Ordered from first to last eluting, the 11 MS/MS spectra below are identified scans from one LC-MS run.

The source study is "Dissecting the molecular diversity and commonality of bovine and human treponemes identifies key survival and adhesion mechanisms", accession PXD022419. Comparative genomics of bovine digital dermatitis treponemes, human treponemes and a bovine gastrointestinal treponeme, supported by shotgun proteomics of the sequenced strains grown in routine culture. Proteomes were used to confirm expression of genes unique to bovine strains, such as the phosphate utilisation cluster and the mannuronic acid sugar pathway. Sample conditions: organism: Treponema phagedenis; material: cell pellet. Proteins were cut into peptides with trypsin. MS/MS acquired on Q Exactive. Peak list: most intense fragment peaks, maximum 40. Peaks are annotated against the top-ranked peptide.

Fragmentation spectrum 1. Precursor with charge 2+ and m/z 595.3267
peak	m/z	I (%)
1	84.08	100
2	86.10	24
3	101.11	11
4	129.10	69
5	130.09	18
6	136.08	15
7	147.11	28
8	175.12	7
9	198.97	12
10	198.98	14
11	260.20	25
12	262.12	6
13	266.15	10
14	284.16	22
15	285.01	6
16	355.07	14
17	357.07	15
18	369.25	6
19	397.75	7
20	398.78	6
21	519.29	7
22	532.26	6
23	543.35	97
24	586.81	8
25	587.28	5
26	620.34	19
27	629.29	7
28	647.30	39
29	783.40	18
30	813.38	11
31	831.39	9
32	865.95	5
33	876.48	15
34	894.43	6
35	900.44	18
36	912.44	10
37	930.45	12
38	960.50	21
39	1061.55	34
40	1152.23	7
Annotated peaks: 147.11 [y_1+] | 260.20 [y_2+] | 543.35 [y_5+] | 960.50 [y_9+] | 1061.55 [y_10+] | 647.30 [b_6+] | 831.39 [b_8+] | 930.45 [b_9+] | 129.10 [y_1-H2O+] | 130.09 [y_1-NH3+] | 629.29 [b_6-H2O+] | 813.38 [b_8-H2O+] | 912.44 [b_9-H2O+] | 101.11 [a_1+] | 586.81 [precursor-NH3++] | 266.15 [internal PSV-H2O] | 284.16 [internal PSV] | 84.08 [K-NH3 immonium] | 86.10 [L/I immonium]
Peptide call: KTNSTDPSVLK (secure)

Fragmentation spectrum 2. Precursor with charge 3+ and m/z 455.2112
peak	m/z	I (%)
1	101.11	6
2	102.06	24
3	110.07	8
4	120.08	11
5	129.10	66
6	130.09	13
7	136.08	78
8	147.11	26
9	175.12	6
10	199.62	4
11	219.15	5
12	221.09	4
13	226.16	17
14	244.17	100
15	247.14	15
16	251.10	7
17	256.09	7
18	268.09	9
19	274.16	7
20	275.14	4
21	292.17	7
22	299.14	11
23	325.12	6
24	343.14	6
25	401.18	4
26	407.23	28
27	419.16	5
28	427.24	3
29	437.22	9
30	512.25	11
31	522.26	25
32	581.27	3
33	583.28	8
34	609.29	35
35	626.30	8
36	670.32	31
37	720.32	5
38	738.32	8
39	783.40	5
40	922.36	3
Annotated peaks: 147.11 [y_1+] | 244.17 [y_2+] | 407.23 [y_3+] | 522.26 [y_4+] | 609.29 [y_5+] | 292.17 [b_2+] | 512.25 [b_4+] | 626.30 [b_5+] | 129.10 [y_1-H2O+] | 130.09 [y_1-NH3+] | 226.16 [y_2-H2O+] | 720.32 [y_6-H2O+] | 274.16 [b_2-H2O+] | 275.14 [b_2-NH3+] | 437.22 [b_3-H2O+] | 101.11 [a_1+] | 427.24 [a_3+] | 221.09 [internal YG] | 102.06 [E immonium] | 136.08 [Y immonium]
Peptide call: KYYGNESDYPK (secure)

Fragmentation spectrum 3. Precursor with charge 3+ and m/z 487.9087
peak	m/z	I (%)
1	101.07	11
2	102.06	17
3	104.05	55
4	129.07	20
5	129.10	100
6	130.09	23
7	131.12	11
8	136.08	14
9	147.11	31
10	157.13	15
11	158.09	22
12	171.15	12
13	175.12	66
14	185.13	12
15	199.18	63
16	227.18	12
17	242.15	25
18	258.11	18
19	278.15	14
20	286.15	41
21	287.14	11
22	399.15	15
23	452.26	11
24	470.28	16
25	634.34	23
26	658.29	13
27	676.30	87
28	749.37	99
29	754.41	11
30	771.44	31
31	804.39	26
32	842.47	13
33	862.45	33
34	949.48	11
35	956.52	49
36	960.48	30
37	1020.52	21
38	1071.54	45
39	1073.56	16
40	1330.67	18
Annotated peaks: 147.11 [y_1+] | 278.15 [y_2+] | 676.30 [y_6+] | 804.39 [y_7+] | 960.48 [y_9+] | 1073.56 [y_10+] | 1330.67 [y_13+] | 129.10 [y_1-H2O+] | 130.09 [y_1-NH3+] | 658.29 [y_6-H2O+] | 258.11 [internal GAE] | 399.15 [internal PGDE] | 102.06 [E immonium] | 104.05 [M immonium]
Peptide call: MGAELGVKPGDEMK (secure)

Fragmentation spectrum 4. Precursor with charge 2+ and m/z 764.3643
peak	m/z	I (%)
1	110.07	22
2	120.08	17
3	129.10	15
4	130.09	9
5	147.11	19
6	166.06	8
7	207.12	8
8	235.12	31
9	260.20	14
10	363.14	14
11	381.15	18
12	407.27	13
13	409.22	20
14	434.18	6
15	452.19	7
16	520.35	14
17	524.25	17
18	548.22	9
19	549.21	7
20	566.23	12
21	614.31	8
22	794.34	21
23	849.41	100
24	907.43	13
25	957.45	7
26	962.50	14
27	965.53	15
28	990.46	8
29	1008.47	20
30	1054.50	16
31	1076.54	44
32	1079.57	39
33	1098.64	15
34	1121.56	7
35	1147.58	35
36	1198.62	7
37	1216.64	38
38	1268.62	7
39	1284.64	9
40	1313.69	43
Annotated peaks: 409.22 [y_3+] | 524.25 [y_4+] | 849.41 [y_7+] | 962.50 [y_8+] | 1076.54 [y_9+] | 1147.58 [y_10+] | 1284.64 [y_11+] | 381.15 [b_3+] | 452.19 [b_4+] | 566.23 [b_5+] | 363.14 [b_3-H2O+] | 434.18 [b_4-H2O+] | 548.22 [b_5-H2O+] | 549.21 [b_5-NH3+] | 110.07 [H immonium]
Peptide call: ENHANIPLDDYAR (secure)
Likely co-fragmented peptide: LTPHNTQTDIFIK (2+), giving 147.11 [y_1+] | 260.20 [y_2+] | 407.27 [y_3+] | 520.35 [y_4+] | 965.53 [y_8+] | 1008.47 [b_9+] | 1079.57 [y_9+] | 1121.56 [b_10+] | 1216.64 [y_10+] | 1268.62 [b_11+] | 1313.69 [y_11+]

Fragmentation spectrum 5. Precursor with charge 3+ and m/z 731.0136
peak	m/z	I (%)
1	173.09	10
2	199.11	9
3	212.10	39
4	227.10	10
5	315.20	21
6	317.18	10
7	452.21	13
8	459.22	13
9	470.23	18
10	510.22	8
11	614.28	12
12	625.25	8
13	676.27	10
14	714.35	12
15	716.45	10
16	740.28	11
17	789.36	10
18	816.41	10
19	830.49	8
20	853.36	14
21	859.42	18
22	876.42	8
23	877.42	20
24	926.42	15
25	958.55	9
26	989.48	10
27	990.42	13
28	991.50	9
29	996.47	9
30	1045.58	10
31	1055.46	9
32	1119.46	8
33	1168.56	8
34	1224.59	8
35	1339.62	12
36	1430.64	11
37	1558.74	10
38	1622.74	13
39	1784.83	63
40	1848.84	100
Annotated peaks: 510.22 [y_4+] | 625.25 [y_5+] | 740.28 [y_6+] | 853.36 [y_7+] | 990.42 [y_8+] | 1119.46 [y_9+] | 1622.74 [y_13+] | 1848.84 [y_15+] | 173.09 [b_2+] | 676.27 [y_6-CH4SO+] | 789.36 [y_7-CH4SO+] | 926.42 [y_8-CH4SO+] | 1055.46 [y_9-CH4SO+] | 1168.56 [y_10-CH4SO+] | 1430.64 [y_12-CH4SO+] | 1558.74 [y_13-CH4SO+] | 1784.83 [y_15-CH4SO+] | 212.10 [b_3-H2O+] | 470.23 [internal PEKD]
Peptide call: ATGIPEKDFLEHLDDM(+15.99)SEK (secure)

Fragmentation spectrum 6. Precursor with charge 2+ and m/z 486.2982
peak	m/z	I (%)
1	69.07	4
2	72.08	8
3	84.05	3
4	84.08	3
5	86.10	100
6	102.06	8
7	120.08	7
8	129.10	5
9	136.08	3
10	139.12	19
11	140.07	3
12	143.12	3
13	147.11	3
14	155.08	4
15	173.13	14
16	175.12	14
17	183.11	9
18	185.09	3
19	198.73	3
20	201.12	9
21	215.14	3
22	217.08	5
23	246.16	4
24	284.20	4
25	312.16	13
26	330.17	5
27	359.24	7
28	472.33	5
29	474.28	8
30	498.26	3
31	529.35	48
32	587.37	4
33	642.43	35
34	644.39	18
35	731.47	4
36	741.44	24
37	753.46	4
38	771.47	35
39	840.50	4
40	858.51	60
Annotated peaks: 175.12 [y_1+] | 529.35 [y_4+] | 642.43 [y_5+] | 771.47 [y_6+] | 858.51 [y_7+] | 201.12 [b_2+] | 330.17 [b_3+] | 753.46 [y_6-H2O+] | 840.50 [y_7-H2O+] | 183.11 [b_2-H2O+] | 312.16 [b_3-H2O+] | 173.13 [a_2+] | 217.08 [internal SE] | 84.05 [E-H2O immonium] | 86.10 [L/I immonium] | 102.06 [E immonium]
Peptide call: LSEILIQR (secure)
Likely co-fragmented peptide: ETPGILWR (2+), giving 474.28 [y_3+] | 498.26 [b_5+] | 587.37 [y_4+] | 644.39 [y_5+] | 741.44 [y_6+]

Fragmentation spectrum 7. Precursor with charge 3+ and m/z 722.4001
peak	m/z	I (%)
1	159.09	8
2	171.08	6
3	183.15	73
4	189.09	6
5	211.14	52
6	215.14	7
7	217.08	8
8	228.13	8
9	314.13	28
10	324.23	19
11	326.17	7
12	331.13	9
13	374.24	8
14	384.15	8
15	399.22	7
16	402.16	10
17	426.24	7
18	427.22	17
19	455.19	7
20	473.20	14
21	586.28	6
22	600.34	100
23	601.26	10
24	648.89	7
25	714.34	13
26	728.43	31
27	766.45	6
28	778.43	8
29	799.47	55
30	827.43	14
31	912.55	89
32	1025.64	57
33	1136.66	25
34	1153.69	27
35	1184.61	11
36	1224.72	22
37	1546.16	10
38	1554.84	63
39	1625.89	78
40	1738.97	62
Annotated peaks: 374.24 [y_3+] | 600.34 [y_5+] | 728.43 [y_6+] | 799.47 [y_7+] | 912.55 [y_8+] | 1025.64 [y_9+] | 1153.69 [y_10+] | 1224.72 [y_11+] | 1554.84 [y_15+] | 1625.89 [y_16+] | 1738.97 [y_17+] | 217.08 [b_2+] | 314.13 [b_3+] | 427.22 [b_4+] | 1136.66 [y_10-NH3+] | 189.09 [a_2+] | 399.22 [a_4+] | 183.15 [internal PI-CO] | 211.14 [internal PI] | 228.13 [internal NL] | 324.23 [internal PII] | 326.17 [internal DPI] | 331.13 [internal AGSD] | 426.24 [internal AKPE]
Peptide call: TDPIIAGSDAAQILAKPENLK (secure)

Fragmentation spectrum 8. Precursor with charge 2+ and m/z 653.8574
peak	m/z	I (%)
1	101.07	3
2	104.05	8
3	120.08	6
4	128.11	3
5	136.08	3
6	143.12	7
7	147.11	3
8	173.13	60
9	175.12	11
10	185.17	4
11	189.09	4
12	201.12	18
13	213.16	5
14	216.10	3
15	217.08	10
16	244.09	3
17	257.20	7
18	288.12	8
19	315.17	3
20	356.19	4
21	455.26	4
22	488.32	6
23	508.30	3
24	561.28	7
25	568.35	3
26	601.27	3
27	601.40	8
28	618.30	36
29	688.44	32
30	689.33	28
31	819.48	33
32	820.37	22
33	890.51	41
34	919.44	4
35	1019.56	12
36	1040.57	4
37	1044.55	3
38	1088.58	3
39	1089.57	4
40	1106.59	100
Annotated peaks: 175.12 [y_1+] | 488.32 [y_4+] | 601.40 [y_5+] | 688.44 [y_6+] | 819.48 [y_7+] | 890.51 [y_8+] | 1019.56 [y_9+] | 1106.59 [y_10+] | 201.12 [b_2+] | 1088.58 [y_10-H2O+] | 601.27 [b_6-H2O+] | 173.13 [a_2+] | 189.09 [internal SE-CO] | 217.08 [internal SE] | 288.12 [internal SEA] | 104.05 [M immonium]
Peptide call: TVSEAMSLSLLR (secure)
Likely co-fragmented peptide: LGGQIVGSISGAVMAGGSQNR (3+), giving 356.19 [b_4+] | 561.28 [y_5+] | 568.35 [b_6+] | 618.30 [y_6+] | 689.33 [y_7+] | 820.37 [y_8+] | 919.44 [y_9+] | 1040.57 [b_12+]

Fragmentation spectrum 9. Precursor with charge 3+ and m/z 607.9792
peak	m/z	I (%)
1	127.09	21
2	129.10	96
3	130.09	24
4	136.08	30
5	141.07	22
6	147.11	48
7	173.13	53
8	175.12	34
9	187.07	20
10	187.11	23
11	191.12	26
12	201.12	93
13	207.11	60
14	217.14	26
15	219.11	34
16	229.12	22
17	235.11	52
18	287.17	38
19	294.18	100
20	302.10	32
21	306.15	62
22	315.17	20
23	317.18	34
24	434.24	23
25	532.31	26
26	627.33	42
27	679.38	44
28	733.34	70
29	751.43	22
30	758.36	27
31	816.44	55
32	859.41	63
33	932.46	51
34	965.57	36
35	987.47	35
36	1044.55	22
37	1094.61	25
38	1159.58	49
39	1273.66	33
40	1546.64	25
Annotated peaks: 147.11 [y_1+] | 532.31 [y_5+] | 679.38 [y_6+] | 816.44 [y_7+] | 1044.55 [y_9+] | 1159.58 [y_10+] | 201.12 [b_2+] | 129.10 [y_1-H2O+] | 130.09 [y_1-NH3+] | 173.13 [a_2+] | 306.15 [internal SFA]
Peptide call: ISFAMLDIDHFGTLNK (probable)
Likely co-fragmented peptide: DLQTMFFSAR (2+), giving 175.12 [y_1+] | 229.12 [b_2+] | 627.33 [y_5+] | 758.36 [y_6+] | 859.41 [y_7+] | 987.47 [y_8+]

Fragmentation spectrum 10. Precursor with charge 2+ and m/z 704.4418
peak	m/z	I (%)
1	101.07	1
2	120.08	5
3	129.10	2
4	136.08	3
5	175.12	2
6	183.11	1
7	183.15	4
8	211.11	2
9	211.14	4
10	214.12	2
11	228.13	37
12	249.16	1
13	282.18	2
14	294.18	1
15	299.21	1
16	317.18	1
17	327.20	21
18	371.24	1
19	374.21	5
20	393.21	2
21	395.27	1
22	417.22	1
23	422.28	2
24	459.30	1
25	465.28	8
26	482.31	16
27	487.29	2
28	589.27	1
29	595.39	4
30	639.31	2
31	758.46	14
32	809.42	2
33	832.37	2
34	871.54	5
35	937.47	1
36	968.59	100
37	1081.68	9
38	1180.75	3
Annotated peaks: 175.12 [y_1+] | 482.31 [y_4+] | 595.39 [y_5+] | 758.46 [y_6+] | 871.54 [y_7+] | 968.59 [y_8+] | 1081.68 [y_9+] | 1180.75 [y_10+] | 228.13 [b_2+] | 327.20 [b_3+] | 465.28 [y_4-NH3+] | 211.11 [b_2-NH3+] | 422.28 [b_4-H2O+] | 299.21 [a_3+] | 183.15 [internal LP-CO] | 211.14 [internal LP] | 214.12 [internal NV] | 374.21 [internal PIY] | 487.29 [internal LPIY] | 136.08 [Y immonium]
Peptide call: LNVLPIYIPPLR (probable); alternatively LNVLPLYIPPLR (outside chance)
The sequence fits with Ile and with Leu.

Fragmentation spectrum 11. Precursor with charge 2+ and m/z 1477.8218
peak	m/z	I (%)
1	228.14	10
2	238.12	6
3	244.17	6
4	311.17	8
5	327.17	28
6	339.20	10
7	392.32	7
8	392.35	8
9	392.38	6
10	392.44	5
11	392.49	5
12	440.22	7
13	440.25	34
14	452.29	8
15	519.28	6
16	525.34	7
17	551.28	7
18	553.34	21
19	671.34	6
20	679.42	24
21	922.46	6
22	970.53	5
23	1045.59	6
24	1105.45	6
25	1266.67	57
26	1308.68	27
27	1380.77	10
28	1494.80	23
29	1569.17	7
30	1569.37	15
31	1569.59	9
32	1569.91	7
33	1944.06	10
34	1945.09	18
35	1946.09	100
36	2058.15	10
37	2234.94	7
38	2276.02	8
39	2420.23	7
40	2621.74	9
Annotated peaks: 244.17 [y_2+] | 671.34 [y_5+] | 970.53 [y_8+] | 1266.67 [y_12+] | 1945.09 [y_18+] | 2058.15 [y_19+] | 228.14 [b_2+] | 311.17 [b_3-H2O+] | 440.22 [b_4-H2O+] | 327.17 [internal PGTA] | 339.20 [internal PIQ] | 440.25 [internal PGTAI] | 452.29 [internal LPIQ] | 553.34 [internal PGTAIL] | 679.42 [internal PIQINL]
Peptide call: NITEPGTAILPIQINLPAGASVLYYTPK (probable)